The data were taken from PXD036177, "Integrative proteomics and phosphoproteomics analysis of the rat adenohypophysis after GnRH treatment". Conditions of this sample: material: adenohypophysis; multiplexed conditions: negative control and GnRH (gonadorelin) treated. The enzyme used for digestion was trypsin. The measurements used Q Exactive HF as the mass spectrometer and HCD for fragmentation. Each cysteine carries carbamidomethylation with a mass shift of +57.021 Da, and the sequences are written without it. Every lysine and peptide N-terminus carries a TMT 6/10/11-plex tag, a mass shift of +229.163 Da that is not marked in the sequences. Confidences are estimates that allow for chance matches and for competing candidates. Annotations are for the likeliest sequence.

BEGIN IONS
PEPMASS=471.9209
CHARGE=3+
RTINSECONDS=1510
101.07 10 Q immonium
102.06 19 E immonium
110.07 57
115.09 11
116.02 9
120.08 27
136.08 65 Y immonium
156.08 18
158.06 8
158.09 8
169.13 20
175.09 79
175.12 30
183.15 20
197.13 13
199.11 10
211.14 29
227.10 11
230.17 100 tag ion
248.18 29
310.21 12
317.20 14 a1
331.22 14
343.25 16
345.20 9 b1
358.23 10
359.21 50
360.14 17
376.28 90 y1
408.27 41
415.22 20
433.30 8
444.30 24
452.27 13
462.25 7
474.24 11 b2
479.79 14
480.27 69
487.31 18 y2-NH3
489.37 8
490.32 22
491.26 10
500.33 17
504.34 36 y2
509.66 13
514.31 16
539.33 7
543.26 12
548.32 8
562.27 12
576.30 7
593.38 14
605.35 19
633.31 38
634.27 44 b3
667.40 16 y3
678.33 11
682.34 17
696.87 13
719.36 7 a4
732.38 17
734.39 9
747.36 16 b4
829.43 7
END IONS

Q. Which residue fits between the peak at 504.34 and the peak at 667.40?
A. For a gap of 163.06, the match is tyrosine (Y), with residue mass 163.06.

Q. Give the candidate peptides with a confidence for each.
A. DECIYQK
Reliability: confident

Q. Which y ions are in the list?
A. y1, y2 and y3.

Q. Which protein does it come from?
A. LRAT domain containing 2 (Lratd2, D3ZV96), residues 89 to 95.

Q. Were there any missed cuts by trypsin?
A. No missed sites.